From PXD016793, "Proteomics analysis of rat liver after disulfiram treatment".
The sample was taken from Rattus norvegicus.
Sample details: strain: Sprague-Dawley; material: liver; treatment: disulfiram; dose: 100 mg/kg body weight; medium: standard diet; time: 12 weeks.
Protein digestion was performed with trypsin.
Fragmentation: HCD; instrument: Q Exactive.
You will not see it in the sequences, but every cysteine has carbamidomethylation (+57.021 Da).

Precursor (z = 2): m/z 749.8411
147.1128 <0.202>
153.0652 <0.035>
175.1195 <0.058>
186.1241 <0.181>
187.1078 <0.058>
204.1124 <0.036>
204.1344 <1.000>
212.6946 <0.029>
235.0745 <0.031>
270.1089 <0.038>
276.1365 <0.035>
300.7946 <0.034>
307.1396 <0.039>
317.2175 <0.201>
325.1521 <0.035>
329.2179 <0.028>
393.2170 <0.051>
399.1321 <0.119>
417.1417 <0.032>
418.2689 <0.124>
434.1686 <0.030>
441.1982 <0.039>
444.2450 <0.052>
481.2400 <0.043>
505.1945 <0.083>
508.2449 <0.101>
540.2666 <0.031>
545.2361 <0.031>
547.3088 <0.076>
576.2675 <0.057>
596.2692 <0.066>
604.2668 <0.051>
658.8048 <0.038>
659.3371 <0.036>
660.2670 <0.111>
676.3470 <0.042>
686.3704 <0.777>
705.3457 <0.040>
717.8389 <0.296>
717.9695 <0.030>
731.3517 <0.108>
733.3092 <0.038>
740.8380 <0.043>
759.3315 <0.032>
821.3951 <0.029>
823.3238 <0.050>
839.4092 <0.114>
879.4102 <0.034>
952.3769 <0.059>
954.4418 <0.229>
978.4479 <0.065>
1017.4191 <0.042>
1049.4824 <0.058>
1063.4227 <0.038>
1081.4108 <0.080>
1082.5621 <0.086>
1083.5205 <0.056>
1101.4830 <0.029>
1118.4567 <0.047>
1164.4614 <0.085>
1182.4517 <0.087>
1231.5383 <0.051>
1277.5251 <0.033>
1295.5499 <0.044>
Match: [Gln->pyro-Glu]-QASM[Oxidation]KDYEETIGK, 99%
Mods: cyclisation to pyroglutamate on the N-terminus and oxidation on M4
Elemental formula: C63H99N15O25S
Theoretical neutral mass: 1497.6657 Da
Cleavages seen: 11 of 12
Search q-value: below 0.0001
Protein: Alpha-aminoadipic semialdehyde dehydrogenase (Aldh7a1, Q64057)
Position in protein: 82-94
Organism: Rattus norvegicus
Order taken from the database: Q1-A2
Matched peaks: 147.11 (y1), 186.12 (y2-H2O), 187.11 (y2-NH3), 204.13 (y2), 235.07 (internal SM[Oxidation]), 270.11 (b3), 276.14 (internal M[Oxidation]K), 317.22 (y3), 399.13 (b4-H2O), 417.14 (b4), 418.27 (y4), 481.24 (b5-CH4SO), 545.24 (b5), 547.31 (y5), 596.27 (b6-CH4SO), 658.80 (y11 2+), 659.34 (y6-NH3), 660.27 (b6), 676.35 (y6), 717.84 (precursor-CH4SO 2+), 740.84 (precursor-H2O 2+), 759.33 (b7-CH4SO), 821.40 (y7-H2O), 823.32 (b7), 839.41 (y7), 952.38 (b8), 954.44 (y8), 1017.42 (b9-CH4SO), 1063.42 (b9-H2O), 1081.41 (b9), 1118.46 (b10-CH4SO), 1164.46 (b10-H2O), 1182.45 (b10), 1277.53 (b11-H2O), 1295.55 (b11)